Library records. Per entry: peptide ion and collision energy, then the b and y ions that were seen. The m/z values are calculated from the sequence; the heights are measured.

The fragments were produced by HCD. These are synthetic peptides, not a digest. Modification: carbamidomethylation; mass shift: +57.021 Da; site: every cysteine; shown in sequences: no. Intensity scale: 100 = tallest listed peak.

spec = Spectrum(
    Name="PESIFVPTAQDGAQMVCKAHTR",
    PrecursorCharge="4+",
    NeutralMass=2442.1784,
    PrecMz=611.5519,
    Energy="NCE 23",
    peaks={175.12: (3, "y1"), 227.10: (8, "b2"), 314.13: (6, "b3"), 413.23: (2, "y3"), 420.21: (2, "y11^3"), 427.22: (11, "b4"), 436.23: (3, "y7^2"), 484.26: (3, "y4"), 501.24: (7, "y13^3"), 524.92: (3, "y14^3"), 565.78: (5, "y9^2"), 574.29: (32, "b5"), 590.95: (100, "y16^3"), 601.30: (4, "y10^2"), 623.97: (4, "y17^3"), 629.81: (20, "y11^2"), 673.36: (38, "b6"), 687.32: (29, "y12^2"), 751.35: (27, "y13^2"), 772.39: (5, "y6"), 786.87: (24, "y14^2"), 837.40: (14, "y15^2"), 871.46: (5, "b8"), 871.46: (5, "y7"), 885.92: (29, "y16^2")}
)

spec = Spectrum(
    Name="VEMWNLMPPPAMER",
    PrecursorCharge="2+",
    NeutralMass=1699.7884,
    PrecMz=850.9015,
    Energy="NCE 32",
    peaks={175.12: (3, "y1"), 229.12: (13, "b2"), 304.16: (1, "y2"), 360.16: (6, "b3"), 399.20: (1, "y7^2"), 435.20: (1, "y3"), 506.24: (1, "y4"), 546.24: (2, "b4"), 603.29: (3, "y5"), 660.28: (2, "b5"), 700.34: (7, "y6"), 773.37: (4, "b6"), 797.40: (100, "y7"), 904.41: (1, "b7"), 928.44: (24, "y8"), 1041.52: (7, "y9"), 1155.56: (9, "y10"), 1341.64: (2, "y11"), 1472.68: (1, "y12")}
)

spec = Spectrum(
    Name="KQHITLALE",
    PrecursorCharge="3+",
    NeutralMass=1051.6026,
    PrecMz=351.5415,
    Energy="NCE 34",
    peaks={148.06: (100, "y1"), 197.61: (1, "b3^2"), 254.16: (3, "b4^2"), 257.16: (3, "b2"), 261.14: (4, "y2"), 304.68: (28, "b5^2"), 361.22: (28, "b6^2"), 394.22: (14, "b3"), 396.74: (18, "b7^2"), 453.28: (1, "b8^2"), 507.30: (10, "b4"), 546.31: (1, "y5"), 608.35: (16, "b5"), 721.44: (8, "b6"), 792.47: (9, "b7")}
)

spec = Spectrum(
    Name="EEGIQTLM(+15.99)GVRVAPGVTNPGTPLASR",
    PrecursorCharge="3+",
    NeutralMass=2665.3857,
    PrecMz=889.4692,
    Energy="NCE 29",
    peaks={175.12: (19, "y1"), 399.73: (17, "y8^2"), 543.32: (34, "y5"), 557.26: (10, "b5"), 615.81: (10, "b11^2"), 633.84: (32, "y13^2"), 665.35: (8, "b12^2"), 700.86: (10, "b13^2"), 701.39: (14, "y7"), 796.95: (30, "y16^2"), 798.45: (100, "y8"), 827.44: (11, "b16^2"), 874.99: (22, "y18^2"), 912.49: (28, "y9"), 948.51: (17, "y19^2"), 1005.05: (27, "y20^2"), 1013.54: (32, "y10"), 1055.58: (36, "y21^2"), 1266.68: (48, "y13"), 1400.72: (15, "b13")}
)

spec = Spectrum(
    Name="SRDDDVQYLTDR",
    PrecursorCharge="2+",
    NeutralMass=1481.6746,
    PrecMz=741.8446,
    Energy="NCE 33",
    peaks={175.12: (100, "y1"), 244.14: (11, "b2"), 290.15: (5, "y2"), 359.17: (17, "b3"), 391.19: (14, "y3"), 408.68: (5, "b7^2"), 474.19: (42, "b4"), 504.28: (11, "y4"), 589.22: (83, "b5"), 667.34: (25, "y5"), 688.29: (9, "b6"), 795.40: (27, "y6"), 816.35: (28, "b7"), 894.47: (89, "y7"), 979.41: (23, "b8"), 1009.49: (42, "y8"), 1092.50: (12, "b9"), 1124.52: (18, "y9"), 1193.54: (4, "b10"), 1239.55: (29, "y10"), 1308.57: (44, "b11")}
)